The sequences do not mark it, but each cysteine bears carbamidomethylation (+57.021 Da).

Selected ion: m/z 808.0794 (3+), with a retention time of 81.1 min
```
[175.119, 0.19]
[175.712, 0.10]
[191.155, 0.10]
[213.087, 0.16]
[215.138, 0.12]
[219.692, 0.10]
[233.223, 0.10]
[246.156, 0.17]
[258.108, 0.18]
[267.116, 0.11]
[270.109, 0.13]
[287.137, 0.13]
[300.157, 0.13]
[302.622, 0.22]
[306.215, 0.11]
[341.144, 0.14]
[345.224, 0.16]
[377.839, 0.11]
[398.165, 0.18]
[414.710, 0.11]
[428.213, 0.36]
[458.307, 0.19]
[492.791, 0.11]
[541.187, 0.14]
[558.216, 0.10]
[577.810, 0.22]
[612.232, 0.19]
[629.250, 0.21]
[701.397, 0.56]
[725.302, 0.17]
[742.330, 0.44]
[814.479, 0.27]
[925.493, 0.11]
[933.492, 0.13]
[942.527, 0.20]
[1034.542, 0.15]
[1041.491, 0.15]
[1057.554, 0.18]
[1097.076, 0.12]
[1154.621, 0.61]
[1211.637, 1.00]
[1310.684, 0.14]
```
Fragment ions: 175.119 y1, 213.087 int. PD, 246.156 y2, 258.108 int. AGE, 270.109 int. GPD, 300.157 int. LAD, 341.144 int. PDQ, 345.224 y3, 398.165 int. GPDQ, 458.307 y4, 541.187 b6-NH3, 558.216 b6, 577.810 y10(2+), 612.232 b7-NH3, 629.250 b7, 701.397 y6, 725.302 b8-NH3, 742.330 b8, 814.479 y7, 942.527 y8, 1041.491 b11, 1057.554 y9, 1154.621 y10, 1211.637 y11, 1310.684 y12
Likeliest peptide: QGDAGEALLADAVGPDQINEIVAR
Estimated confidence: 0.99
Could also be: none close
Modified residues: none
Theoretical neutral mass: 2421.2136 Da
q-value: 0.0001
Organism: Aspergillus brasiliensis
Residues whose order the peaks leave open: Q1-E6, L9-D11, N19-E20

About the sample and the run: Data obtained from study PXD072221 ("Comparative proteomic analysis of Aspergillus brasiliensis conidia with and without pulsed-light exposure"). Sample species: Aspergillus brasiliensis CBS 101740. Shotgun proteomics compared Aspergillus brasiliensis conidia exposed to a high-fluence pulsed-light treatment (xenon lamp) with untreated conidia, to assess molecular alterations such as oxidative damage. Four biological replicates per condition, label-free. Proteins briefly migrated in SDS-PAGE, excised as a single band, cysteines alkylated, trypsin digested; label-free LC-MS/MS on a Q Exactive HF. Conditions of this sample: strain: CBS 101740; material: conidia; treatment: pulsed light; dose: 1.24 J/cm2. Digest: trypsin. Spectrometer: Q Exactive HF.